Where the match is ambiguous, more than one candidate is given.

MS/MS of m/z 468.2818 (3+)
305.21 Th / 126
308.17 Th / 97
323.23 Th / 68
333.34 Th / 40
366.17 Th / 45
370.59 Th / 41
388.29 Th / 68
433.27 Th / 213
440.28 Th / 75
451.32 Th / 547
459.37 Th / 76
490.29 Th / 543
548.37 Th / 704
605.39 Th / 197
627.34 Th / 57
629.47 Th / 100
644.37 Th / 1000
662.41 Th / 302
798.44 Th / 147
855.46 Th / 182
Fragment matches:
- y1 +K(+304.21), 451.32
- y2 +P, 548.37
- y3 +G, 605.39
- y4 +G, 662.41
- b1 +(+304.21)-Q, 433.27
- b2 +G, 490.29
- b4 +PG, 644.37
- b6 +PG, 798.44
- b7 +G, 855.46
- b4-NH3, 627.34
- tag ion, 305.21
Matches: {"(+304.21)-QGPGPGGPK(+304.21)": 0.99}
Molecular formula: C50[13C]14H105N13[15N]4O17; Calculated mass: 1401.8225 Da; Mass error: +0.7 ppm; Explained intensity: 87%; Bond coverage: 7 of 8; Source protein: Splicing factor, proline- and glutamine-rich (SFPQ, P23246); Position in protein: 200-208; Residues the ladder does not order: P3-G4

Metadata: The biological material was derived from Homo sapiens. Protease: trypsin. What were the spectra measured on? Q Exactive.